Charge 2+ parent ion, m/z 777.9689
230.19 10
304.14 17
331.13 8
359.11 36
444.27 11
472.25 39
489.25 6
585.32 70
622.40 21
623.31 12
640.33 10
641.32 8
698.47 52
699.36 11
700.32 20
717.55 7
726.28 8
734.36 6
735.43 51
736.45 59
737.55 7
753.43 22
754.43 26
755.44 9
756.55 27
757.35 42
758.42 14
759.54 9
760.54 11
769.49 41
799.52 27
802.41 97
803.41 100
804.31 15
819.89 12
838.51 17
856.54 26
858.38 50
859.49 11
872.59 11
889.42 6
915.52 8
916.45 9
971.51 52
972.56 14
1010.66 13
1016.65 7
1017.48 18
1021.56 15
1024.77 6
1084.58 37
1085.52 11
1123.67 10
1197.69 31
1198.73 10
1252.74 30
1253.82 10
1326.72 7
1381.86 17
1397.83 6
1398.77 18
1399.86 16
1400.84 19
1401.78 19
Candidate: AVAALLTIPEAEK[TMT6plex] (0.50); none of these (0.50)
Fragment annotation: b7-H2O (622.40), b7-H2O iso1 (623.31), b7 (640.33), b8-H2O (735.43), b8 (753.43), y5 (802.41), y6 (915.52), y7 (1016.65)

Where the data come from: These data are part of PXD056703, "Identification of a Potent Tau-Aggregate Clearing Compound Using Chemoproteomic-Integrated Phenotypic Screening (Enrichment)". The sample is from Homo sapiens. Sample details: strain: SH-SY5Y; material: cell lysate; extract: streptavidin enrichment of probe-labelled proteins. Protease used: trypsin. Fragmentation was carried out by CID, with Orbitrap Fusion Lumos as the instrument. Fragment tolerance: 0.5 m/z.